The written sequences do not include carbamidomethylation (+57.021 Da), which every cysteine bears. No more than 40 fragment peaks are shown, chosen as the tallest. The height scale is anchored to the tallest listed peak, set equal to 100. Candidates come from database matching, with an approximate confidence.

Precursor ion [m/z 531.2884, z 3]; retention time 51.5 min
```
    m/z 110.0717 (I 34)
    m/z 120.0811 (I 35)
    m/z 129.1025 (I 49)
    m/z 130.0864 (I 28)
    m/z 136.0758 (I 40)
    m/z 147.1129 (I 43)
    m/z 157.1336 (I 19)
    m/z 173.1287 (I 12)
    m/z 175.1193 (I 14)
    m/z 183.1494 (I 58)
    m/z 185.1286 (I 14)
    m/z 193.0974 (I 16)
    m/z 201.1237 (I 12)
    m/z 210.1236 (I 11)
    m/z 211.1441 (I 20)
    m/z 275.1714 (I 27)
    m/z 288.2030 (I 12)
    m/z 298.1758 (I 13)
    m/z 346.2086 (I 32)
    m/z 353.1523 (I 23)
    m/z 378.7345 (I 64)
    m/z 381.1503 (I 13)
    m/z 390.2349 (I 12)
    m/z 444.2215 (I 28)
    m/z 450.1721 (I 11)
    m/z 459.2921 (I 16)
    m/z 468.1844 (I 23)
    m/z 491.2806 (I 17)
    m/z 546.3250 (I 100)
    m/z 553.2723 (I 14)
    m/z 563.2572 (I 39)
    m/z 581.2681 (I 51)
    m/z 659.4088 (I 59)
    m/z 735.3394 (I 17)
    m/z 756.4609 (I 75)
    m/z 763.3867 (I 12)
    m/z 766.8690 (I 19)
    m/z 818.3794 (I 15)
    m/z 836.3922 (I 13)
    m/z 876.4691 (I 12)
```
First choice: GDAHSLPGTPLSLAGAK
Estimated confidence: 99%
Could also be: nothing close
Elemental formula: C69H114N20O23
Bonds covered: 11 of 16
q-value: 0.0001
Taxon: Myxococcus xanthus
Precursor neutral mass: 1590.843 Da
Annotated peaks: y(6) at 546.3250, y(8) at 756.4609, y(8)++ at 378.7345, y(7) at 659.4088, int(LP-CO) at 183.1494, b(6) at 581.2681, y(1)-H2O at 129.1025, y(1) at 147.1129, b(6)-H2O at 563.2572, imm H at 110.0717, y(4) at 346.2086, y(1)-NH3 at 130.0864, y(3) at 275.1714, b(5) at 468.1844, int(LP) at 211.1441, int(LA-CO) at 157.1336, b(8) at 735.3394, y(5) at 459.2921, b(9)-H2O at 818.3794, a(6) at 553.2723, int(LA) at 185.1286, b(4) at 381.1503, int(SLP) at 298.1758, b(9) at 836.3922, y(2)-NH3 at 201.1237, b(5)-H2O at 450.1721

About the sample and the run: The biological source of the sample is Myxococcus xanthus DK 1622. The study asks how PilY1 and four minor pilins contribute to type IVa pilus extension in Myxococcus xanthus. Label-free proteomics was used on whole-cell extracts of cells grown on CTT agar and on pull-downs of tagged PilY1.3 or PilW3 against tagged GFP controls, to find interaction partners within the pilus machine. Conditions of this sample: strain: DK1622 derivative. The peptides come from proteins digested with trypsin. For these measurements the instrument was Q Exactive.